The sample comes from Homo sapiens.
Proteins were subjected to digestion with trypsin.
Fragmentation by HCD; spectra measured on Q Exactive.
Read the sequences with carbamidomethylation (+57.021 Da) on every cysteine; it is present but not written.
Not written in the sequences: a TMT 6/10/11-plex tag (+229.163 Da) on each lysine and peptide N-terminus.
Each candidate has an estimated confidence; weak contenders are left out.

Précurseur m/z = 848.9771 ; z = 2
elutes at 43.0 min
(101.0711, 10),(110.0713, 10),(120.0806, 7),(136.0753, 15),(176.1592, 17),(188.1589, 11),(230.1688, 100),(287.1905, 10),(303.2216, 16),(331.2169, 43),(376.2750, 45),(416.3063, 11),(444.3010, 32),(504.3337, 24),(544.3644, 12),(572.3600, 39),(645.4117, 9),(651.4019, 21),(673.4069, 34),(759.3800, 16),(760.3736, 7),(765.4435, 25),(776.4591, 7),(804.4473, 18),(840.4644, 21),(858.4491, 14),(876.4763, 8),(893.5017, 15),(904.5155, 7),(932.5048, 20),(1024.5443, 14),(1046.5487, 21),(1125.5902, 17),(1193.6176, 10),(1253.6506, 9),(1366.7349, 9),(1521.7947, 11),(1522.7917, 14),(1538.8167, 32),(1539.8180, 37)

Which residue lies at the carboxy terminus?
Lysine, i.e. K.

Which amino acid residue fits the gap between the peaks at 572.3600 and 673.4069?
A difference of 101.0469 is observed; it matches threonine (T), residue mass 101.0477.

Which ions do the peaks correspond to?
376.2750: y(1); 504.3337: y(2); 651.4019: y(3); 765.4435: y(4); 893.5017: y(5); 1024.5443: y(6); 1125.5902: y(7); 1253.6506: y(8); 1366.7349: y(9); 331.2169: b(1); 444.3010: b(2); 572.3600: b(3); 673.4069: b(4); 804.4473: b(5); 932.5048: b(6); 1046.5487: b(7); 1193.6176: b(8); 876.4763: y(5)-NH3; 303.2216: a(1); 416.3063: a(2); 544.3644: a(3); 645.4117: a(4); 904.5155: a(6); 840.4644: precursor-NH3(2+); 101.0711: immonium Q; 120.0806: immonium F; 230.1688: intact tag

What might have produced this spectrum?
TLQTMQNFQK, probability 99%